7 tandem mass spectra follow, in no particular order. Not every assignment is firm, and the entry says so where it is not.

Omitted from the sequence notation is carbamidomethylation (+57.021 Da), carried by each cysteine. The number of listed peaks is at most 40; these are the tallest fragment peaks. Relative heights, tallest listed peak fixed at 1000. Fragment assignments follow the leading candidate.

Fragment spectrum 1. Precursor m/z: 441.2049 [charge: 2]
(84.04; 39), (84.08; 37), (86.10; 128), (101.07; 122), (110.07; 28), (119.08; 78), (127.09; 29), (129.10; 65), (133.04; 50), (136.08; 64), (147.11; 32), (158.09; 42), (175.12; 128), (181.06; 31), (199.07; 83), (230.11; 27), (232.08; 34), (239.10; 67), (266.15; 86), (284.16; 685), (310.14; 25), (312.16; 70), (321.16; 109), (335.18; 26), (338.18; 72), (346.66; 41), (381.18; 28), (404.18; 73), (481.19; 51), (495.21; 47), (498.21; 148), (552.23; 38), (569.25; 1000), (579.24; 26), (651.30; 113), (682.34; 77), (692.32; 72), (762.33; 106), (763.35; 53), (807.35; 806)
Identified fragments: nothing assigned
Sequence: unknown
Observed mass: 880.395 Da

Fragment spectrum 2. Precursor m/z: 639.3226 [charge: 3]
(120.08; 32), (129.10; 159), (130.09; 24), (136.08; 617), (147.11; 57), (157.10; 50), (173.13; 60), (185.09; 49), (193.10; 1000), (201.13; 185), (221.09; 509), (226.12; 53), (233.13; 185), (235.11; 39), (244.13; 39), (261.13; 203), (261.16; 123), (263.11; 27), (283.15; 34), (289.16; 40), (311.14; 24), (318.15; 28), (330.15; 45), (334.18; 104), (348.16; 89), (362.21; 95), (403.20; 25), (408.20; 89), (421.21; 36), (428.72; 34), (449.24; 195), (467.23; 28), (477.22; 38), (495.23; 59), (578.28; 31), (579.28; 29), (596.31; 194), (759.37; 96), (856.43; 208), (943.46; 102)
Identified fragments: nothing assigned
Sequence: unassigned
Observed mass: 1914.946 Da

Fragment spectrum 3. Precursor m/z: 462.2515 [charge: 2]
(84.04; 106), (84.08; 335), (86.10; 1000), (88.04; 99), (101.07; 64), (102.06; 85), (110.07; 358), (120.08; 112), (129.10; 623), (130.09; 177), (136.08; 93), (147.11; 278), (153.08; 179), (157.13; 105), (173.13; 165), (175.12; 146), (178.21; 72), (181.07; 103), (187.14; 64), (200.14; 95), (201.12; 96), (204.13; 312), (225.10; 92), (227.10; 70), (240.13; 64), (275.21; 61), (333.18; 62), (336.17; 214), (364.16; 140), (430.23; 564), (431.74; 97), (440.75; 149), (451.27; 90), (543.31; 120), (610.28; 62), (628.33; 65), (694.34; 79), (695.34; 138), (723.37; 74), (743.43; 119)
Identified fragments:
ion	m/z
y1	147.11
y2	204.13
y3	333.18
y4	430.23
y5	543.31
y7	743.43
y1-H2O	129.10
y1-NH3	130.09
int SI-CO	173.13
int SI	201.12
int PE	227.10
Imm-E-H2O	84.04
Imm-K-NH3	84.08
Imm-L/I	86.10
Imm-E	102.06
Imm-H	110.07
Sequence: [Acetyl]-HSIIPEGK isolated at M+1
Probability: 0.90
Modified residues: acetylation on the N-terminus
Calculated mass: 921.4920 Da
Intensity explained: 65%
Bonds covered: 6 of 7
Observed mass: 922.488 Da (M+1 peak)
Residues the ladder does not order: S2-I3

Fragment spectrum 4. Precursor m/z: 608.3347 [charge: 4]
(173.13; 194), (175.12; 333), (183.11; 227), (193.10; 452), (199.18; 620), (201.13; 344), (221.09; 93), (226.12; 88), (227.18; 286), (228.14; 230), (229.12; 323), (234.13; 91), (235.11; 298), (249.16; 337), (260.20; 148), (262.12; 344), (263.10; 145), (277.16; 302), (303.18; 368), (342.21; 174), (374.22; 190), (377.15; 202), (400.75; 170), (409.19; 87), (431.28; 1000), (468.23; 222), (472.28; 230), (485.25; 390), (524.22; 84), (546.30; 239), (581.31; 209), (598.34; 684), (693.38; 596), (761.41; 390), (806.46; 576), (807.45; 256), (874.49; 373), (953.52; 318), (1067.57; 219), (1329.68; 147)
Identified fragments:
ion	m/z
y3	431.28
y4	546.30
y5	693.38
y6	806.46
y7	953.52
y8	1067.57
y10	1329.68
b4	485.25
b5	598.34
b6	761.41
b7	874.49
b2-NH3	226.12
b4-NH3	468.23
b4-H2O++	234.13
b5-NH3	581.31
int LI-CO	199.18
int LD-CO	201.13
int LI	227.18
int LD	229.12
int DF-CO	235.11
int IY-CO	249.16
int FN	262.12
int DF	263.10
int IY	277.16
int ILD	342.21
int DFN	377.15
int FNF	409.19
int DFNF	524.22
y6 13C	807.45
Sequence: KNNQIYLILDFNFLFDQRK isolated at M+1
Probability: 0.90
Modified residues: none
Calculated mass: 2428.2903 Da
Intensity explained: 78%
Bonds covered: 11 of 18
Observed mass: 2429.310 Da (M+1 peak)
Residues the ladder does not order: K1-Q4, D10-F11, Q17-K19

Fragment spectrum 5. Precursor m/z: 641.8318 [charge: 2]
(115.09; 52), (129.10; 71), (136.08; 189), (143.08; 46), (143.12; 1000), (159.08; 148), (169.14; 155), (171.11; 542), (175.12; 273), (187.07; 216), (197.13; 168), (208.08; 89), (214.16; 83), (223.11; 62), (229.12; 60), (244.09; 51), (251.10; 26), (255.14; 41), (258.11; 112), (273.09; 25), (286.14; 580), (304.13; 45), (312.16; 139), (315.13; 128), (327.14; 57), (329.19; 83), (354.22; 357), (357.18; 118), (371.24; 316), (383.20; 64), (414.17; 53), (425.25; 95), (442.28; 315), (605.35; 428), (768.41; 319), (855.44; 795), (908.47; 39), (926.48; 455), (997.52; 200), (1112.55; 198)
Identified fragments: nothing assigned
Sequence: no confident match
Observed mass: 1281.649 Da

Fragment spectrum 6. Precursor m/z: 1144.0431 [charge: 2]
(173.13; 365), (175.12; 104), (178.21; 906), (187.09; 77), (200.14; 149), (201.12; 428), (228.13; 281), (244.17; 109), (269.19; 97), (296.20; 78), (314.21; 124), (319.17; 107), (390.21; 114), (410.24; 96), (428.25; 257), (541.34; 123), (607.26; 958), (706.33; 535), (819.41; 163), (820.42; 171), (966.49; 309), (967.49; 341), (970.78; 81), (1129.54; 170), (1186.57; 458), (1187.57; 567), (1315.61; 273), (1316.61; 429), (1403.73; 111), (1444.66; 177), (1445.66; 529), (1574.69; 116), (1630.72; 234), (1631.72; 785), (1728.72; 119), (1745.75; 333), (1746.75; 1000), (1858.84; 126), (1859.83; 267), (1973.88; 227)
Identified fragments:
ion	m/z
y1	175.12
y3	319.17
y4	390.21
y6	607.26
y7	706.33
y8	819.41
y9	966.49
y10	1129.54
y11	1186.57
y12	1315.61
y13	1444.66
y15	1630.72
y16	1745.75
y17	1858.84
b2	201.12
b3	314.21
b4	428.25
b5	541.34
y16-NH3	1728.72
b3-H2O	296.20
b4-H2O	410.24
a2	173.13
int IN-CO	200.14
int IN	228.13
y8 13C	820.42
y9 13C	967.49
y11 13C	1187.57
y12 13C	1316.61
y13 13C	1445.66
y15 13C	1631.72
y16 13C	1746.75
y17 13C	1859.83
Sequence: SLINLDGEEEGYFLVGCAGSR isolated at M+1
Probability: 0.99
Modified residues: only the fixed ones
Calculated mass: 2285.0634 Da
Intensity explained: 85%
Bonds covered: 16 of 20
Observed mass: 2286.072 Da (M+1 peak)
Residues the ladder does not order: S1-L2, G7-E8, G16-C17, G19-S20

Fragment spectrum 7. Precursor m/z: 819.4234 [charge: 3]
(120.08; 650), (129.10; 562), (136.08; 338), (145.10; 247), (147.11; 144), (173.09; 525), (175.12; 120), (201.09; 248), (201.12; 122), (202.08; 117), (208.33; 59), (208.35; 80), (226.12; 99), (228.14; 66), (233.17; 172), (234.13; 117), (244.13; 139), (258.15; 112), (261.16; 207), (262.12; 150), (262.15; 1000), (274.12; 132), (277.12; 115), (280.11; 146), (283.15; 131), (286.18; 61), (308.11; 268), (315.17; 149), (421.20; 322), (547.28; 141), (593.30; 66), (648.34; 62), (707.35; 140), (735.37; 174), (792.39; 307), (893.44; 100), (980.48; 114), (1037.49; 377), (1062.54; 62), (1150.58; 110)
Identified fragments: nothing assigned
Sequence: unassigned
Observed mass: 2455.248 Da

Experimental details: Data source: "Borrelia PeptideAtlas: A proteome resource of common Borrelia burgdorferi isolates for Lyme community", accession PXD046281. The sample derives from Borreliella burgdorferi. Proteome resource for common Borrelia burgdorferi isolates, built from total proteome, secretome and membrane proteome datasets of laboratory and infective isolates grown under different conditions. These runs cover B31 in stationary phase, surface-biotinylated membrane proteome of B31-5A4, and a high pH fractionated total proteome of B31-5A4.